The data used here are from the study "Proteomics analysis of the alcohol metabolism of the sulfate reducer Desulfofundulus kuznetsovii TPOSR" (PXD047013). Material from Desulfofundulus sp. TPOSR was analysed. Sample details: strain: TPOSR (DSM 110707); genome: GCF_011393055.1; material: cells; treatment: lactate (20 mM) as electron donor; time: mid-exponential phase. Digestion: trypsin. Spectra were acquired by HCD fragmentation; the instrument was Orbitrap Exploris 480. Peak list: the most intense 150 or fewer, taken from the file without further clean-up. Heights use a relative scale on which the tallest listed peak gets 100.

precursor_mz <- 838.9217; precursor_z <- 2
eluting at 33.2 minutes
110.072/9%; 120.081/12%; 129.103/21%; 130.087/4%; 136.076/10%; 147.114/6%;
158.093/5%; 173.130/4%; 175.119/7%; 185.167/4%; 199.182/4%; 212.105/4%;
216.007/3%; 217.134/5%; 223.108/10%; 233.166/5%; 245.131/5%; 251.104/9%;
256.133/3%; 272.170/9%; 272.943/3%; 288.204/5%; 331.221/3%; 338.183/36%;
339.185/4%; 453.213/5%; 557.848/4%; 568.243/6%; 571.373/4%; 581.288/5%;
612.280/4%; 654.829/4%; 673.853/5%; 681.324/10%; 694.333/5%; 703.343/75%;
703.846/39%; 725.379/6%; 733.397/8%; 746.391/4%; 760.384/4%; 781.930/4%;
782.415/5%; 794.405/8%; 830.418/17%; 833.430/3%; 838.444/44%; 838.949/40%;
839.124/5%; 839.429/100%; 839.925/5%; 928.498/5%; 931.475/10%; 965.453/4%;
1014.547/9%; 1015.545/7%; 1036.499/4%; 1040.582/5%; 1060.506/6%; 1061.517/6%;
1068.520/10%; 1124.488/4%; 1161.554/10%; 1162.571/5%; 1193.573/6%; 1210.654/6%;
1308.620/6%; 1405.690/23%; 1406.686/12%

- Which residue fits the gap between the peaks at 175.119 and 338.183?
  The residue mass of tyrosine (Y) is 163.063, which matches the gap of 163.064.

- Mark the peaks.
  Imm-H at 110.072; Imm-F at 120.081; Imm-Y at 136.076; y1-NH3 at 158.093; y1 at 175.119; internal PF-CO at 217.134; internal PF at 245.131; y2 at 338.183; y2 M+1 at 339.185; y3 at 453.213; y4 at 568.243; y9(2+) at 581.288; internal PFTEH at 612.280; y10(2+) at 654.829; y5 at 681.324; y11-H2O(2+) at 694.333; y11(2+) at 703.343; y11(2+) M+1 at 703.846; y6 at 794.405; prec-NH3(2+) at 830.418; y7 at 931.475; y8 at 1060.506; y8 M+1 at 1061.517; y9 at 1161.554; y10 at 1308.620; y11 at 1405.690; y11 M+1 at 1406.686

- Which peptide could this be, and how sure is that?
  1. TGIPFTEHLIDDYR (0.99)

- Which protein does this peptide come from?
  Dissimilatory-type sulfite reductase subunit beta (dsrB, A0A6N7IRC3, Desulfofundulus thermobenzoicus), residues 353 to 366; it is shared, with other genes numbering 1.

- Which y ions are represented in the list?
  y1, y2, y3, y4, y5, y6, y7, y8, y9, y10 and y11.